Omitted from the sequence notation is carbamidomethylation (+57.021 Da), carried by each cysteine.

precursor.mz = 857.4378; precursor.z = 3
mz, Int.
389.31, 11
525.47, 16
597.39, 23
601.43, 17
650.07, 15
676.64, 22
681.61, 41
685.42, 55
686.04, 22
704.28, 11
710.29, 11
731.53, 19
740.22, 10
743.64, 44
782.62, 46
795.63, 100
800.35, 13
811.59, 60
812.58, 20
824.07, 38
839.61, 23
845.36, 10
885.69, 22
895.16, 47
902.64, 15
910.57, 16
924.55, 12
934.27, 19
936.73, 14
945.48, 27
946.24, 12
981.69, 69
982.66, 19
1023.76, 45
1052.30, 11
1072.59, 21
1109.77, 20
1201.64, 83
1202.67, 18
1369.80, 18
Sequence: VESHNHPSAIEPYQGAATGVGGIIR(+10)
Probability correct: 0.99
Elemental formula: C105[13C]6H174N30[15N]4O36
Precursor error: +0.1 ppm
Intensity explained: 76%
Bond coverage: 11 of 24
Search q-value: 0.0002
Protein: Phosphoribosylformylglycinamidine synthase subunit PurL (purL, A6QFS7)
Protein positions: 97-121
Organism: Staphylococcus aureus
Fragment assignments: 795.63 = b14²⁺ | 1201.64 = b11 | 981.69 = y11 | 685.42 = y14²⁺ | 895.16 = b17²⁺ | 782.62 = y8 | 1023.76 = b20²⁺ | 681.61 = y7 | 824.07 = b15²⁺ | 945.48 = b18²⁺ | 597.39 = b17³⁺ | 885.69 = y18²⁺ | 676.64 = y14-H2O²⁺ | 1072.59 = b10 | 1109.77 = y12 | 934.27 = y19²⁺ | 982.66 = y11 M+1 | 731.53 = b13²⁺ | 1369.80 = y14 | 1202.67 = b11 M+1 | 601.43 = b11²⁺ | 525.47 = y5 | 650.07 = b12²⁺ or b19³⁺ | 936.73 = b18-H2O²⁺ | 924.55 = y10 | 1052.30 = b21²⁺ | 704.28 = b6

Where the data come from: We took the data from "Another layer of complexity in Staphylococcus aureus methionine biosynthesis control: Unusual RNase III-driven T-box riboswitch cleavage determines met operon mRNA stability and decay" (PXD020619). Species: Staphylococcus aureus subsp. aureus str. Newman. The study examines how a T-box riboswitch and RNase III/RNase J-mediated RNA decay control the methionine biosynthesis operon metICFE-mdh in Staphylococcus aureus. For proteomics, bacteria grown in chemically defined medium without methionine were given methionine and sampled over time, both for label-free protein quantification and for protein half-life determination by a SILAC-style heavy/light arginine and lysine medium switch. Protein cleavage by trypsin. Note that fragmentation was by CID. Expect fragment mass errors of up to 0.5 m/z.